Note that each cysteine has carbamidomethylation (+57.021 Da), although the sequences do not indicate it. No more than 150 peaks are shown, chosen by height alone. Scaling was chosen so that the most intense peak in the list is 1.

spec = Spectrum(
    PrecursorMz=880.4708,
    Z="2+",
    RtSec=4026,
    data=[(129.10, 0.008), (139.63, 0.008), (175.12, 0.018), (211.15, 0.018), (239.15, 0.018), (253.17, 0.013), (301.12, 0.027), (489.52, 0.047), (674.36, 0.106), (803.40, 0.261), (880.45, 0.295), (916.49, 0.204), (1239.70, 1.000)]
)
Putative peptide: STFANPLLLEGGSGALGR
Confidence: highly likely
Mods: none
Elemental formula: C77H126N22O25
Theoretical neutral mass: 1758.9264 Da
Precursor mass error: +0.3 ppm
Cleavages seen: 5 of 17
Protein: RNA helicase (CHLRE_12g513701v5, A0A2K3D3N2)
Protein positions: 559-576
Fragment assignments: 1239.70 = y13+, 803.40 = y9+, 916.49 = y10+, 674.36 = y8+, 175.12 = y1+, 211.15 = int(PL)

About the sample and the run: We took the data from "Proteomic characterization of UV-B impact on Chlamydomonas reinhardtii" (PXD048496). Derived from Chlamydomonas reinhardtii. Conditions of this sample: material: cells, membrane-enriched pellet; treatment: control (UV-B blocked); time: 16 h; medium: High Salt Medium. Enzyme: trypsin. For these measurements the instrument was Q Exactive HF.